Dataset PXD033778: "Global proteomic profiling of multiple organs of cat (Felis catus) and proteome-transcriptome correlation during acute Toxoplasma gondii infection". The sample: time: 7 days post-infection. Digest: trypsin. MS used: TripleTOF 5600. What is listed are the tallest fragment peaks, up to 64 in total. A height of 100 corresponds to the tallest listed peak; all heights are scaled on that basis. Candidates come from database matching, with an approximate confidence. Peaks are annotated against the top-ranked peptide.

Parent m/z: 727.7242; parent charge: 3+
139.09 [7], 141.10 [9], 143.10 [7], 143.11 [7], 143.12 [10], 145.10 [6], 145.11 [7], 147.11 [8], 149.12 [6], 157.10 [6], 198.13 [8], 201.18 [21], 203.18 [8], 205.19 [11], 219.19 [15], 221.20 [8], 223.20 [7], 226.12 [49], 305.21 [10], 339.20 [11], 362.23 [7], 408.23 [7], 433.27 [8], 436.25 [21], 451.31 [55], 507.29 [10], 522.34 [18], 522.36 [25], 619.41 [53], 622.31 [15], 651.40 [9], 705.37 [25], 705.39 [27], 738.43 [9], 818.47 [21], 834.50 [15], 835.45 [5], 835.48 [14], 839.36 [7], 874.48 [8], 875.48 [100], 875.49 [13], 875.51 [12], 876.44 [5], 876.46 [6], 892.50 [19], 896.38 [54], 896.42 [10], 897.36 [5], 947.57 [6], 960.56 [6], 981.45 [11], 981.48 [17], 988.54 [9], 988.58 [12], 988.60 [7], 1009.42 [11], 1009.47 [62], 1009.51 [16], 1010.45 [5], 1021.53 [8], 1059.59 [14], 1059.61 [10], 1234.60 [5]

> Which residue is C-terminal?
K, lysine.

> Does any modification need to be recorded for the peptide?
Yes, it is modified: an iTRAQ 8-plex tag on the N-terminus, carbamidomethylation on C4 and an iTRAQ 8-plex tag on K15.

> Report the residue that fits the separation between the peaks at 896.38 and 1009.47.
gap=113.09; residue=leucine or isoleucine (L/I); residue mass=113.08

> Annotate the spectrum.
451.31 (y(1) +K[iTRAQ8plex]); 522.36 (y(2) +A); 619.41 (y(3) +P); 834.50 (y(5) +SQ); 947.57 (y(6) +I); 436.25 (b(1) +[iTRAQ8plex]-M); 507.29 (b(2) +A); 622.31 (b(3) +D); 839.36 (b(5) +C[Carbamidomethyl]G); 896.38 (b(6) +G); 1009.47 (b(7) +L); 1234.60 (b(9) +PQ); 339.20 (internal LPQ)

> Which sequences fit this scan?
[iTRAQ8plex]-MADC[Carbamidomethyl]GGLPQISQPAK[iTRAQ8plex]
How sure: high

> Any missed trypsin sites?
No, none.

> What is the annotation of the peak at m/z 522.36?
At m/z 522.36 the ion is y(2), which denotes the last 2 residues (AK), charge 1+.

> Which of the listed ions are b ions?
b1, b2, b3, b5, b6, b7 and b9.